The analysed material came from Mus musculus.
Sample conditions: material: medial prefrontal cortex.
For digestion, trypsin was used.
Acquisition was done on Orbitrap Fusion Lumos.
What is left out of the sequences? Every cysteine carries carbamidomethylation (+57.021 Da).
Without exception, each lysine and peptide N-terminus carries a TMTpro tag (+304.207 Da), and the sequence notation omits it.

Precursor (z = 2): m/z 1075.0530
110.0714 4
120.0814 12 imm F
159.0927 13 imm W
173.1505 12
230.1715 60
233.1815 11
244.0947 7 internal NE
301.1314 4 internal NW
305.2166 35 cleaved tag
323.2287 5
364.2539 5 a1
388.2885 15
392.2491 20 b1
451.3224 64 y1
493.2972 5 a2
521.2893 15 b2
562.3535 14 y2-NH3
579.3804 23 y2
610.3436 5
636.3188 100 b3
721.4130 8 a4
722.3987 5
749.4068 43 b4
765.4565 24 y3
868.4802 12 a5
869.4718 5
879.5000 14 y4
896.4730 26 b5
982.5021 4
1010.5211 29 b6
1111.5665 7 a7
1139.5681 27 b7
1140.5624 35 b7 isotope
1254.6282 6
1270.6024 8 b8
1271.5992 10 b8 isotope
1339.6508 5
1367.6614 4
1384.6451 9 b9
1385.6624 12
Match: SEDLFNEMNWQK (confidence 99%)
Mods: only the fixed ones
Chemical formula: C83[13C]14H147N19[15N]4O29S
Monoisotopic mass: 2148.0807 Da
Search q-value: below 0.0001
Source protein: Inositol 1,4,5-trisphosphate-gated calcium channel ITPR1 (Itpr1, P11881)
Residues: 2246-2257
Residues the ladder does not order: none